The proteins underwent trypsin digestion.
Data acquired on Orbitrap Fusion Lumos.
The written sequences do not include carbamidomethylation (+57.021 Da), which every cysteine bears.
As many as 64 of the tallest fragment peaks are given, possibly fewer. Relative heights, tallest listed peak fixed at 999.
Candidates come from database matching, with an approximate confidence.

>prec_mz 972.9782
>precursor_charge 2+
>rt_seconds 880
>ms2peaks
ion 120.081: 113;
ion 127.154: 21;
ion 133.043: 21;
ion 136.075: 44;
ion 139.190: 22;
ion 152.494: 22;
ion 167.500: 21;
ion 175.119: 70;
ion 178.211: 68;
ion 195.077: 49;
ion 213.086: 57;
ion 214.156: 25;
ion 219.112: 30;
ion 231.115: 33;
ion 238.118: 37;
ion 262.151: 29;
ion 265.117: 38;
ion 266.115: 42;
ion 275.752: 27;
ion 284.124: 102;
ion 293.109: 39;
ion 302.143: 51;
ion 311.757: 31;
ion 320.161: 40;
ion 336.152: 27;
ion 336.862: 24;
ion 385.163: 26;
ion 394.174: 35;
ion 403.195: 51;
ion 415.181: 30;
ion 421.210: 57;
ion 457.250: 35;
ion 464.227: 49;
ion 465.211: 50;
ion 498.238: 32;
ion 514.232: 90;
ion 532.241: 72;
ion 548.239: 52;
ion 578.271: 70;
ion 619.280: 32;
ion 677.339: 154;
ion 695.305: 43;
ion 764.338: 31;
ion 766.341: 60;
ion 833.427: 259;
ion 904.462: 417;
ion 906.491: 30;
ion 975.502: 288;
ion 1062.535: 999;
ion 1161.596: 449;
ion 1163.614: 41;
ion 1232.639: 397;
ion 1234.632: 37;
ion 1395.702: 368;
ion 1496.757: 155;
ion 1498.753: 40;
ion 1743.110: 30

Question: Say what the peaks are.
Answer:
120.081 → Imm-F
136.075 → Imm-Y
175.119 → y1
213.086 → b2-H2O
219.112 → int. AF
262.151 → y2
265.117 → int. TY
284.124 → b3-H2O
320.161 → int. TAF
336.152 → int. TYA
421.210 → int. TAFT
464.227 → y4
532.241 → b5-H2O
578.271 → y5
677.339 → y6
695.305 → b6-H2O
766.341 → b7-H2O
833.427 → y8
904.462 → y9
975.502 → y10
1062.535 → y11
1161.596 → y12
1232.639 → y13
1395.702 → y14
1496.757 → y15

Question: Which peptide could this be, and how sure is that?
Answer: ETAFTYAVSAAGVVNAMSR (prob. 0.99)

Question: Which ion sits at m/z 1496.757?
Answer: The ion observed at m/z 1496.757 is y15. It represents the last 15 residues (TYAVSAAGVVNAMSR), charge 1+.

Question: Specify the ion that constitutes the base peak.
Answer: m/z 1062.535 corresponds to y11, i.e. the last 11 residues (SAAGVVNAMSR), charge 1+.